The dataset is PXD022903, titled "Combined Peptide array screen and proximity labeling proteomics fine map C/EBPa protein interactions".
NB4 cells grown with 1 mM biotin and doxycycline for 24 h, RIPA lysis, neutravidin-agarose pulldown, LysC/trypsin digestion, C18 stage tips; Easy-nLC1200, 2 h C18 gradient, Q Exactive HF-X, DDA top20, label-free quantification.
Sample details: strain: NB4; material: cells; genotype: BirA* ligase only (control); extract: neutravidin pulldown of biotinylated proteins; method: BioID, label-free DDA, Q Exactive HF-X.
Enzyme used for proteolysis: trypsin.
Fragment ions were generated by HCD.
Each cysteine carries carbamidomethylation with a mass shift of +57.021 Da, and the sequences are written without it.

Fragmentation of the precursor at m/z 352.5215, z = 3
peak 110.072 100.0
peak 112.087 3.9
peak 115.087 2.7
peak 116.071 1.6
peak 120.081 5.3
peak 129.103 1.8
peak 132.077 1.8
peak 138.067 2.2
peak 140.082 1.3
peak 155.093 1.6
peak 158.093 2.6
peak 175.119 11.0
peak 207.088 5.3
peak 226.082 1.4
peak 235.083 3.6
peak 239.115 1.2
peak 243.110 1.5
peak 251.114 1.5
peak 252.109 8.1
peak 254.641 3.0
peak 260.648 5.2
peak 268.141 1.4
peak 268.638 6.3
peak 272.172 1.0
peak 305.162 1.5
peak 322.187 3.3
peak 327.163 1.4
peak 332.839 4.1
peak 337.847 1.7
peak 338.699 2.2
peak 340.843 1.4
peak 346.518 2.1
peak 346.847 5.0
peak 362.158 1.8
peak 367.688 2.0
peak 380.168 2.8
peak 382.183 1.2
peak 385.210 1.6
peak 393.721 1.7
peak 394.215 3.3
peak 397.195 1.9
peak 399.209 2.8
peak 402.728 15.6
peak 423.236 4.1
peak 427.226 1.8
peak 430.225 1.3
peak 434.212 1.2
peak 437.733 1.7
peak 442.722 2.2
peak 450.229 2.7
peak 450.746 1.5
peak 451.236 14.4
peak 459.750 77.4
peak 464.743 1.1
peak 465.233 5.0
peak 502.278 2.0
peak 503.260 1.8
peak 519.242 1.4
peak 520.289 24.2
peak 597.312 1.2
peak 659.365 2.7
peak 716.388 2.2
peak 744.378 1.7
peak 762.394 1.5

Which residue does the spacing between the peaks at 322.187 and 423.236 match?
Taking the difference yields 101.049, in agreement with threonine (T), residue mass 101.048.

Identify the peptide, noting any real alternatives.
HNQRPTFR 99%

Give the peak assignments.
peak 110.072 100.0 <Imm-H>
peak 112.087 3.9 <Imm-R-NH3>
peak 115.087 2.7 <unknown>
peak 116.071 1.6 <unknown>
peak 120.081 5.3 <Imm-F>
peak 129.103 1.8 <unknown>
peak 132.077 1.8 <unknown>
peak 138.067 2.2 <unknown>
peak 140.082 1.3 <unknown>
peak 155.093 1.6 <unknown>
peak 158.093 2.6 <y(1)-NH3>
peak 175.119 11.0 <y(1)>
peak 207.088 5.3 <unknown>
peak 226.082 1.4 <unknown>
peak 235.083 3.6 <b(2)-NH3>
peak 239.115 1.2 <unknown>
peak 243.110 1.5 <internal-NQ>
peak 251.114 1.5 <unknown>
peak 252.109 8.1 <b(2)>
peak 254.641 3.0 <unknown>
peak 260.648 5.2 <y(4) 2+>
peak 268.141 1.4 <unknown>
peak 268.638 6.3 <b(4) 2+>
peak 272.172 1.0 <unknown>
peak 305.162 1.5 <y(2)-NH3>
peak 322.187 3.3 <y(2)>
peak 327.163 1.4 <unknown>
peak 332.839 4.1 <unknown>
peak 337.847 1.7 <unknown>
peak 338.699 2.2 <y(5) 2+>
peak 340.843 1.4 <unknown>
peak 346.518 2.1 <p-H2O 3+>
peak 346.847 5.0 <p-NH3 3+>
peak 362.158 1.8 <b(3)-H2O>
peak 367.688 2.0 <b(6) 2+>
peak 380.168 2.8 <b(3)>
peak 382.183 1.2 <unknown>
peak 385.210 1.6 <unknown>
peak 393.721 1.7 <y(6)-H2O 2+>
peak 394.215 3.3 <y(6)-NH3 2+>
peak 397.195 1.9 <unknown>
peak 399.209 2.8 <internal-NQR>
peak 402.728 15.6 <y(6) 2+>
peak 423.236 4.1 <y(3)>
peak 427.226 1.8 <unknown>
peak 430.225 1.3 <unknown>
peak 434.212 1.2 <unknown>
peak 437.733 1.7 <unknown>
peak 442.722 2.2 <unknown>
peak 450.229 2.7 <unknown>
peak 450.746 1.5 <y(7)-H2O 2+>
peak 451.236 14.4 <y(7)-NH3 2+>
peak 459.750 77.4 <y(7) 2+>
peak 464.743 1.1 <unknown>
peak 465.233 5.0 <unknown>
peak 502.278 2.0 <y(4)-H2O>
peak 503.260 1.8 <y(4)-NH3>
peak 519.242 1.4 <b(4)-NH3>
peak 520.289 24.2 <y(4)>
peak 597.312 1.2 <unknown>
peak 659.365 2.7 <y(5)-NH3>
peak 716.388 2.2 <unknown>
peak 744.378 1.7 <unknown>
peak 762.394 1.5 <unknown>

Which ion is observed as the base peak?
For m/z 110.072, the assignment is Imm-H: the immonium ion of histidine.

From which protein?
Filamin-A (FLNA, P21333), residues 93 to 100.

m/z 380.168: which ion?
The signal at m/z 380.168 is annotated b(3): the first 3 residues (HNQ), charge 1+.

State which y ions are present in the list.
y1, y2, y3, y4, y5, y6 and y7.